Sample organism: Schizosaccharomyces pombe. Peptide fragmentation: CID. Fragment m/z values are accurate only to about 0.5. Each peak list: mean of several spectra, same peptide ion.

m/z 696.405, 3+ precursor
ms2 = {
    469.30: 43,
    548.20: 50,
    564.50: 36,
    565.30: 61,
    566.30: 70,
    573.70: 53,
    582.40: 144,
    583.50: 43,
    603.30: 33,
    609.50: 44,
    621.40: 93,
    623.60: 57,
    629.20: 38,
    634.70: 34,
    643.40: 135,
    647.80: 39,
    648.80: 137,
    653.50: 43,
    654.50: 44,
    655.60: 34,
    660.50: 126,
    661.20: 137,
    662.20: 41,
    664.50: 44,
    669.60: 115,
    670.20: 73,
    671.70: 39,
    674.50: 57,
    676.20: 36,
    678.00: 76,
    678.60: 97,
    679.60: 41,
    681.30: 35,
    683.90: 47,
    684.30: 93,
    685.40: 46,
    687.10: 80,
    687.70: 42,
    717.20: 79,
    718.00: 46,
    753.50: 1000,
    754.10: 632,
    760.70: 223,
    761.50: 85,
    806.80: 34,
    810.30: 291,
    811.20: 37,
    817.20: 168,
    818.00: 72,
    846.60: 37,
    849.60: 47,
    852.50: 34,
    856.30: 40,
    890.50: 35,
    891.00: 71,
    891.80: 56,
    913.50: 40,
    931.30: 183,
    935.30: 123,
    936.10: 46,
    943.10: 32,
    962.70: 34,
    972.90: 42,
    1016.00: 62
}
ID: ILNQLPYGGINIHPSLLPK (fairly confident, 90%)
Mods: none
Elemental formula: C98H159N25O25
Calculated monoisotopic mass: 2086.1939 Da
Share of listed intensity explained: 33%
Cleavages seen: 5 of 18
Protein match: Putative methionyl-tRNA formyltransferase (fmt1, Q9UTG6)
Location: 96-114
Species: Schizosaccharomyces pombe
Stretches of unproven order: N3-Q4, P6-I12, P14-K19
Assignments:
b4: 469.30
b5: 582.40
b5 isotope: 583.50
y17+++: 621.40
b12++: 648.80
y6: 654.50
y14++: 753.50
y15++: 810.30
y17++: 931.30